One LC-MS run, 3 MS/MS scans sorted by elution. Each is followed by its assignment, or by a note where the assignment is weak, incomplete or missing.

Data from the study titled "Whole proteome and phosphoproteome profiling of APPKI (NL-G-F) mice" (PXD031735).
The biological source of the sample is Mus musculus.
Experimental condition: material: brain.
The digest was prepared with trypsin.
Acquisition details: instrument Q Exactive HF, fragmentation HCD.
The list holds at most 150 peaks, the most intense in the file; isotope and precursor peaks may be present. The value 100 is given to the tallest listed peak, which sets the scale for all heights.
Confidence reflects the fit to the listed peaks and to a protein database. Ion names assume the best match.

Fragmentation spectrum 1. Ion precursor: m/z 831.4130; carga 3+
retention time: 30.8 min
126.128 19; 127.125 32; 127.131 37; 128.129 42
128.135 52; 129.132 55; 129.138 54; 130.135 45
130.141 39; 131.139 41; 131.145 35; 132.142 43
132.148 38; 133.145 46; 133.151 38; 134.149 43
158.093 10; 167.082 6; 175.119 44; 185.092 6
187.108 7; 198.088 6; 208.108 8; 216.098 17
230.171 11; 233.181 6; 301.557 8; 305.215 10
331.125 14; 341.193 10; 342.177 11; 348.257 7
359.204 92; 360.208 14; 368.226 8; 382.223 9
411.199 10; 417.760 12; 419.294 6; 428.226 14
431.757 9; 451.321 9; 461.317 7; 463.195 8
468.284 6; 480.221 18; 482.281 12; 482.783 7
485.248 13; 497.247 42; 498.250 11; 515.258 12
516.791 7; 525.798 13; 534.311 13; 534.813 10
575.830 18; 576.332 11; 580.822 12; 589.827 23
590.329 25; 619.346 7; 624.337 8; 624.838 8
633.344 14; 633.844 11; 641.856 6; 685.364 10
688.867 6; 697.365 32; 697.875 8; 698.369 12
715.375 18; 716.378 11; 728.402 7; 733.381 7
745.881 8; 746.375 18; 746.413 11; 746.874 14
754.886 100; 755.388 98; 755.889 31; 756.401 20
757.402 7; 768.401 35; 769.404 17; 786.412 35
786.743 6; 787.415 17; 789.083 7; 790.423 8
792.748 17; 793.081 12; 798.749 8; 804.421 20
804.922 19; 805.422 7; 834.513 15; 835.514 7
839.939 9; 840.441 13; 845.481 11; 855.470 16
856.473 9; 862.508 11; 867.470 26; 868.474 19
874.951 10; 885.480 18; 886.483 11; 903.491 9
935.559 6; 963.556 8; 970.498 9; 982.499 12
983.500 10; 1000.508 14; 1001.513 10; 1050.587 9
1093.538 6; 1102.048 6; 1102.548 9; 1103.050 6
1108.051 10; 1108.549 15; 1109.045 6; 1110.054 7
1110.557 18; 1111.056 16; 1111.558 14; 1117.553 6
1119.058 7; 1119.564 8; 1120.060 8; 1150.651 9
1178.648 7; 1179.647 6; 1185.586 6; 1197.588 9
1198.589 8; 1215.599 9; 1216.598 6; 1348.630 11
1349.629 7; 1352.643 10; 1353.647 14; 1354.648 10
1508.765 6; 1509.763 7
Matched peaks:
175.12 y_1
359.20 y_3
461.32 b_1
382.22 b_4^2+
862.51 b_5
431.76 b_5^2+
963.56 b_6
482.28 b_6^2+
1050.59 b_7
525.80 b_7^2+
1178.65 b_8
589.83 b_8^2+
633.34 b_9^2+
1508.77 b_11
754.89 b_11^2+
804.42 b_12^2+
839.94 b_13^2+
158.09 y_1-17
341.19 y_3-18
342.18 y_3-17
428.23 y_4-98
515.26 y_5-98
715.38 y_7-98
786.41 y_8-98
885.48 y_9-98
1000.51 y_10-98
1215.60 y_12-98
746.41 b_4-17
845.48 b_5-17
516.79 b_7-18^2+
580.82 b_8-18^2+
624.34 b_9-18^2+
745.88 b_11-18^2+
746.38 b_11-17^2+
834.51 a_5
935.56 a_6
1150.65 a_8
167.08 int PS-18
185.09 int PS
187.11 int SV
198.09 int QS-18
216.10 int QS
331.13 int SQD
305.22 whole tag
126.13 tag reporter
127.13 tag reporter
127.13 tag reporter
128.13 tag reporter
128.14 tag reporter
129.13 tag reporter
129.14 tag reporter
130.14 tag reporter
130.14 tag reporter
131.14 tag reporter
131.15 tag reporter
132.14 tag reporter
132.15 tag reporter
133.15 tag reporter
133.15 tag reporter
134.15 tag reporter
360.21 y_3 isotope
482.78 b_6^2+ isotope
590.33 b_8^2+ isotope
624.84 b_9-18^2+ isotope
633.84 b_9^2+ isotope
716.38 y_7-98 isotope
746.87 b_11-17^2+ isotope
755.39 b_11^2+ isotope
755.89 b_11^2+ 2nd isotope
787.42 y_8-98 isotope
804.92 b_12^2+ isotope
805.42 b_12^2+ 2nd isotope
835.51 a_5 isotope
840.44 b_13^2+ isotope
886.48 y_9-98 isotope
1001.51 y_10-98 isotope
1179.65 b_8 isotope
1216.60 y_12-98 isotope
1509.76 b_11 isotope
Hits:
1. (tmtpro)-RQSSVTSQSQDVASLSS(ph)PSR at M+1: 98%
Theoretical neutral mass: 2490.2036 Da
Neutral mass: 2491.217 Da (M+1 peak)

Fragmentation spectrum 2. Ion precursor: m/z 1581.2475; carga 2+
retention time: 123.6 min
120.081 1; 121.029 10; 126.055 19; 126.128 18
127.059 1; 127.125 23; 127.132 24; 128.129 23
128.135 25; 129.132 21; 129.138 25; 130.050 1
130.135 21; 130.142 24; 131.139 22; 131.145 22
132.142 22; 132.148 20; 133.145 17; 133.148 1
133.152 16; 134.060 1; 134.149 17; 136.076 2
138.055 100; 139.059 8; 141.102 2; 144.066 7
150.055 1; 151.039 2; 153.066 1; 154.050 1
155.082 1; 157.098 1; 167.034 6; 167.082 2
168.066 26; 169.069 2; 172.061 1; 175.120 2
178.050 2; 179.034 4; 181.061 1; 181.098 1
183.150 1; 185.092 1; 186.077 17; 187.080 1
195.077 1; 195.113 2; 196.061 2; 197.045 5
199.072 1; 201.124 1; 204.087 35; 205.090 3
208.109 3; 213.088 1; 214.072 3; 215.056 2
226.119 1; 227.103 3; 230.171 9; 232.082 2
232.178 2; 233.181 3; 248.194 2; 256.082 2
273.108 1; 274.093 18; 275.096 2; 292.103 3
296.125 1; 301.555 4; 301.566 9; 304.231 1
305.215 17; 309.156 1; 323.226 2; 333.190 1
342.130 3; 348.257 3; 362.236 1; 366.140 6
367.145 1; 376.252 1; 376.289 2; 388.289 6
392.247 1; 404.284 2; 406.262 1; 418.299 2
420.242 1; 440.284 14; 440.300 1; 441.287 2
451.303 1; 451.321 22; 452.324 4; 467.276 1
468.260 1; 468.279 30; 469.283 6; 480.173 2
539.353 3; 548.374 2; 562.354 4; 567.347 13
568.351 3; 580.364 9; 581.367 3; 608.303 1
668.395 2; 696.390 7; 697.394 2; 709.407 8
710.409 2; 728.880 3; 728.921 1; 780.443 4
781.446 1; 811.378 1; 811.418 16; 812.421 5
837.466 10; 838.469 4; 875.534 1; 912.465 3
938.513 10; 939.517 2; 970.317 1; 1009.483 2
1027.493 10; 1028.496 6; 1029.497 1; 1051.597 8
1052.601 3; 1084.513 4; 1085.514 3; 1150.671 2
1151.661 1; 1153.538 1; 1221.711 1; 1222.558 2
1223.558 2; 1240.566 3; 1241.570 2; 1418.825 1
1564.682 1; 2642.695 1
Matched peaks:
451.32 y_1
580.36 y_2
709.41 y_3
780.44 y_4
837.47 y_5
938.51 y_6
1051.60 y_7
1150.67 y_8
1221.71 y_9
468.28 b_1
567.35 b_2
696.39 b_3
811.42 b_4
912.47 b_5
1027.49 b_6
1084.51 b_7
562.35 y_2-18
1009.48 b_6-18
1153.54 b_8-18
1240.57 b_9-98
440.28 a_1
539.35 a_2
668.40 a_3
342.13 int PED
136.08 imm(Y)
305.22 whole tag
126.13 tag reporter
127.13 tag reporter
127.13 tag reporter
128.13 tag reporter
128.14 tag reporter
129.13 tag reporter
129.14 tag reporter
130.14 tag reporter
130.14 tag reporter
131.14 tag reporter
131.15 tag reporter
132.14 tag reporter
132.15 tag reporter
133.15 tag reporter
133.15 tag reporter
133.15 tag reporter
134.15 tag reporter
441.29 a_1 isotope
452.32 y_1 isotope
469.28 b_1 isotope
568.35 b_2 isotope
581.37 y_2 isotope
697.39 b_3 isotope
710.41 y_3 isotope
781.45 y_4 isotope
812.42 b_4 isotope
838.47 y_5 isotope
939.52 y_6 isotope
1028.50 b_6 isotope
1029.50 b_6 2nd isotope
1052.60 y_7 isotope
1085.51 b_7 isotope
1241.57 b_9-98 isotope
Hits:
1. (tmtpro)-YVEDTDGSS(ph)PEDLM(ox)AVLTGAEEK(tmtpro) at M+1: 70%
2. (tmtpro)-YVEDTDGS(ph)SPEDLM(ox)AVLTGAEEK(tmtpro) at M+1: 30%
These differ only in where the modification sits.
Neutral mass: 3160.480 Da (M+1 peak)

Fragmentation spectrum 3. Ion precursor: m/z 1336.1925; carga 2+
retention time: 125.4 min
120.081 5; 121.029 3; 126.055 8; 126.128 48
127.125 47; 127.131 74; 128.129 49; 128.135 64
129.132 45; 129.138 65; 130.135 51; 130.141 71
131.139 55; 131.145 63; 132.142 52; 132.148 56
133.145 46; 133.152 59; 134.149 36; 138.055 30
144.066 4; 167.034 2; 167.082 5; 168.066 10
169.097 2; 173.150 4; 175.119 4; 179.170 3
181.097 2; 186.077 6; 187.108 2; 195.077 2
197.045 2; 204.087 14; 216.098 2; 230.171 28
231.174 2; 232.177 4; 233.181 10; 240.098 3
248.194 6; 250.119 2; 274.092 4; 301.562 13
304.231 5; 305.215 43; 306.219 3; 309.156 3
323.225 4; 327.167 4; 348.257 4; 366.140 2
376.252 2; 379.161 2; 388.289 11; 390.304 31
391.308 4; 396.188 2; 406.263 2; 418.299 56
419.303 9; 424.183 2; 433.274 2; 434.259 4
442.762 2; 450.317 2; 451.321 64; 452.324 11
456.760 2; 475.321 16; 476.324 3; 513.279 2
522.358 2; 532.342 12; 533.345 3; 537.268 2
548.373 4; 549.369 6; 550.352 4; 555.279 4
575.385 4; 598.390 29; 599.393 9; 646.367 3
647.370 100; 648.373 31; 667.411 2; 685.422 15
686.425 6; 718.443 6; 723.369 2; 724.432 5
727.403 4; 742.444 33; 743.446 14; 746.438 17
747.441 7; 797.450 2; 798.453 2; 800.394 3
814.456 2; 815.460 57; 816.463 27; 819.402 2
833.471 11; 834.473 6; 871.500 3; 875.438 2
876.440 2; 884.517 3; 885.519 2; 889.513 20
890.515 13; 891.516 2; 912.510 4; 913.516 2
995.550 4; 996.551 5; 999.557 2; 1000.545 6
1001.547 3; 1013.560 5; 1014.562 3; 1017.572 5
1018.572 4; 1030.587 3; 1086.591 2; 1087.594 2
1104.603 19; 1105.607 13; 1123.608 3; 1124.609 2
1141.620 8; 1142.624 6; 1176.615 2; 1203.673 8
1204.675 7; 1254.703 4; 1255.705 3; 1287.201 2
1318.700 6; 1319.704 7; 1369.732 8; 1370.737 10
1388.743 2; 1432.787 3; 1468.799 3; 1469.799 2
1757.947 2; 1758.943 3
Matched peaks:
451.32 y_1
598.39 y_2
685.42 y_3
742.44 y_4
889.51 y_5
1017.57 y_6
1104.60 y_7
1203.67 y_8
1318.70 y_9
1757.95 y_13
418.30 b_1
475.32 b_2
532.34 b_3
647.37 b_4
746.44 b_5
667.41 y_3-18
724.43 y_4-18
871.50 y_5-18
999.56 y_6-18
1000.55 y_6-17
1086.59 y_7-18
815.46 b_6-98
912.51 b_7-98
1013.56 b_8-98
1141.62 b_9-98
1254.70 b_10-98
1369.73 b_11-98
1468.80 b_12-98
390.30 a_1
718.44 a_5
169.10 int VS-18
187.11 int VS
216.10 int SQ
309.16 int PTQ-18
327.17 int PTQ
555.28 int PTQID
120.08 imm(F)
305.22 whole tag
126.13 tag reporter
127.13 tag reporter
127.13 tag reporter
128.13 tag reporter
128.14 tag reporter
129.13 tag reporter
129.14 tag reporter
130.14 tag reporter
130.14 tag reporter
131.14 tag reporter
131.15 tag reporter
132.14 tag reporter
132.15 tag reporter
133.15 tag reporter
133.15 tag reporter
134.15 tag reporter
306.22 whole tag isotope
391.31 a_1 isotope
419.30 b_1 isotope
452.32 y_1 isotope
476.32 b_2 isotope
533.35 b_3 isotope
599.39 y_2 isotope
648.37 b_4 isotope
686.43 y_3 isotope
743.45 y_4 isotope
747.44 b_5 isotope
816.46 b_6-98 isotope
890.52 y_5 isotope
891.52 y_5 2nd isotope
913.52 b_7-98 isotope
1001.55 y_6-17 isotope
1014.56 b_8-98 isotope
1018.57 y_6 isotope
1087.59 y_7-18 isotope
1105.61 y_7 isotope
1142.62 b_9-98 isotope
1204.68 y_8 isotope
1255.71 b_10-98 isotope
1319.70 y_9 isotope
1370.74 b_11-98 isotope
1469.80 b_12-98 isotope
1758.94 y_13 isotope
Hits:
1. (tmtpro)-LGGDVS(ph)PTQIDVSQFGSFK(tmtpro) at M+1: 80%
2. (tmtpro)-LGGDVSPT(ph)QIDVSQFGSFK(tmtpro) at M+1: 15%
These differ only in where the modification sits.
Neutral mass: 2670.370 Da (M+1 peak)